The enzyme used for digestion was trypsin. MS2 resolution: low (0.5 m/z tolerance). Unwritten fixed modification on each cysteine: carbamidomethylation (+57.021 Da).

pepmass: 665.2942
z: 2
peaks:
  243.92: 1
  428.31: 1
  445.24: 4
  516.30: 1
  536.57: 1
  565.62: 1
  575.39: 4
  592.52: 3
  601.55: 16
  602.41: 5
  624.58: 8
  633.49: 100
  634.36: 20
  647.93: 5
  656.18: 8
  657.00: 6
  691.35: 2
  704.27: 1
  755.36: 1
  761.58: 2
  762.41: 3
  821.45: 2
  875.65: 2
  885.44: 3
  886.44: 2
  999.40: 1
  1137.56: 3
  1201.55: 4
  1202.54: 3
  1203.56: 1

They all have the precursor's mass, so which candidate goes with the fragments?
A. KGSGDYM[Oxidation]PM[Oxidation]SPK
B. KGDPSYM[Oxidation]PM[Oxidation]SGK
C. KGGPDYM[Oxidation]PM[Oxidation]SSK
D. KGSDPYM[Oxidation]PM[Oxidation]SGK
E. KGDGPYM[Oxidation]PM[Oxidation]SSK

Answer: A, KGSGDYM[Oxidation]PM[Oxidation]SPK. b and y ion matches: 9 for A, 4 for B, 5 for C, 4 for D and 5 for E.

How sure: 0.99
Fragment annotation: 428.31: b5-NH3; 445.24: b5; 575.39: y5; 601.55: y11^2+; 656.18: prec-H2O^2+; 755.36: b7; 885.44: y7; 886.44: y7 13C; 999.40: b9; 1201.55: y11; 1202.54: y11 13C